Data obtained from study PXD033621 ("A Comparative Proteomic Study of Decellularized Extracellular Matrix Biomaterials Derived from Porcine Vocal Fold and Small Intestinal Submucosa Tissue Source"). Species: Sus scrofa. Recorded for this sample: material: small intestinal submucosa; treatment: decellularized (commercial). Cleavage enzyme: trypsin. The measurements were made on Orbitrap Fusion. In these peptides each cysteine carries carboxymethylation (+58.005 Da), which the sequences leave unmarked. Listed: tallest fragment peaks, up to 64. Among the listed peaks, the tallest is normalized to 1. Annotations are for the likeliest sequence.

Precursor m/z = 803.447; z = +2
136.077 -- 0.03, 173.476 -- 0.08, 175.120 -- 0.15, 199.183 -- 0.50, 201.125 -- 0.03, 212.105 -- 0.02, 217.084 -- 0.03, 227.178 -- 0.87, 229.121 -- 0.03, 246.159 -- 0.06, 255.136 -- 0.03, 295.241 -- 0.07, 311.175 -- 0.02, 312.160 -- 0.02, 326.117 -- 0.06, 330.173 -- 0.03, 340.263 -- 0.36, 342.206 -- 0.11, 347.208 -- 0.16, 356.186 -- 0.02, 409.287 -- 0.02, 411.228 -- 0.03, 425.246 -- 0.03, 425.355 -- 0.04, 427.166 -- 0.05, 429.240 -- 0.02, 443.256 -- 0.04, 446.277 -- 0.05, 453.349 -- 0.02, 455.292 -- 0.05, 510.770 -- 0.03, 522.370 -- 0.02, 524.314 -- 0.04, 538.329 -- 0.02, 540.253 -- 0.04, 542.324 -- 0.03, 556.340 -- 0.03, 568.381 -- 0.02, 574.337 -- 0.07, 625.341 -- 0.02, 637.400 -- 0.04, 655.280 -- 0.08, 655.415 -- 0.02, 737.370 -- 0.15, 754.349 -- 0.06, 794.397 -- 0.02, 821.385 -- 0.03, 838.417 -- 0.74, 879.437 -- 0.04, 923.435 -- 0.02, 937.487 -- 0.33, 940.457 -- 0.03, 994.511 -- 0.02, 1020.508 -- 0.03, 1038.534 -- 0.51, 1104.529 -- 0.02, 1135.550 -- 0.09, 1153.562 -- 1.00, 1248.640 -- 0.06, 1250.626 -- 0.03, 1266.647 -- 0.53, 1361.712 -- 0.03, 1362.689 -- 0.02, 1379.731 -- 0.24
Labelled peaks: 175.12 y_1 | 246.16 y_2 | 347.21 y_3 | 446.28 y_4 | 574.34 y_5 | 737.37 y_6 | 838.42 y_7 | 937.49 y_8 | 1038.53 y_9 | 1153.56 y_10 | 1266.65 y_11 | 1379.73 y_12 | 227.18 b_2 | 340.26 b_3 | 453.35 b_4 | 568.38 b_5 | 821.39 y_7-NH3 | 510.77 y_9-H2O++ | 1135.55 y_10-H2O | 1248.64 y_11-H2O | 1361.71 y_12-H2O | 199.18 a_2 | 425.36 a_4 | 201.13 internal-TV | 217.08 internal-DT | 229.12 internal-LD | 342.21 internal-LLD | 429.24 internal-LDTV | 443.26 internal-LLDT | 455.29 internal-LLLD
Candidates, best first:
  LLLLDTVTM(diox)QVTAR - 0.90
Monoisotopic mass: 1604.8807 Da
Intensity explained: 84%
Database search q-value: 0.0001
Precursor neutral mass: 1604.879 Da
Order taken from the database: none